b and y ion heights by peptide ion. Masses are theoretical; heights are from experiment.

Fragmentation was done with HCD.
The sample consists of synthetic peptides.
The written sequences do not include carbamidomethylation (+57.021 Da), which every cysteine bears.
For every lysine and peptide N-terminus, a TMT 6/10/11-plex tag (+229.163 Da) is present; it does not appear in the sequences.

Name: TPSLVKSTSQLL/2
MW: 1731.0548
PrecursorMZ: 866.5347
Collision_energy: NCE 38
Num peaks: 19
132.10 2 y1
245.19 3 y2
331.22 100 b1
515.30 9 b3
542.86 15 b6^2
586.38 8 b7^2
628.39 16 b4
636.90 12 b8^2
680.42 18 b9^2
701.43 2 y11^2
727.46 12 b5
744.45 44 b10^2
800.99 15 b11^2
1005.61 13 y7
1084.71 1 b6
1104.68 5 y8
1217.77 2 y9
1304.80 3 y10
1401.85 23 y11

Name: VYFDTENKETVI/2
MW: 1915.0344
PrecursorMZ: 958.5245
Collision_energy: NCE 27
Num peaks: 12
329.24 40 b1
492.30 20 b2
639.37 10 b3
728.40 20 b8^2
754.40 40 b4
792.92 40 b9^2
843.44 50 b10^2
892.98 100 b11^2
932.56 10 y6
984.49 10 b6
1162.65 20 y8
1587.81 10 y11

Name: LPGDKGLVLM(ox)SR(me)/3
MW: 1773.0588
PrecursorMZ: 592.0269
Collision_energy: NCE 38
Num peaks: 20
189.13 25 y1
276.17 10 y2
343.25 100 b1
440.31 1 b2
485.31 4 b5^2
497.33 1 b3
513.82 11 b6^2
536.29 1 y4
570.36 36 b7^2
581.86 12 y8^2
612.36 18 b4
619.90 25 b8^2
635.35 1 y5
639.38 1 y9^2
667.89 1 y10^2
676.44 13 b9^2
716.41 20 y11^2
749.96 2 b10^2
793.47 1 b11^2
805.46 1 y7

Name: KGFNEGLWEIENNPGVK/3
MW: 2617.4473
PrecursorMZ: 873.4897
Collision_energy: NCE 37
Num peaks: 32
294.22 2 b1^2
315.21 10 y4^2
322.73 1 b2^2
376.28 57 y1
396.26 3 b3^2
453.28 8 b4^2
475.34 16 y2
517.81 19 b5^2
532.37 23 y3
546.32 57 b6^2
587.43 9 b1
602.86 53 b7^2
629.42 100 y4
644.45 2 b2
695.90 21 b8^2
743.46 11 y5
760.42 39 b9^2
791.52 3 b3
816.96 5 b10^2
857.50 8 y6
881.48 4 b11^2
905.56 5 b4
938.50 3 b12^2
986.55 8 y7
988.01 1 y15^2
1034.60 5 b5
1091.62 8 b6
1099.63 3 y8
1204.71 9 b7
1228.67 2 y9
1390.79 2 b8
1519.83 2 b9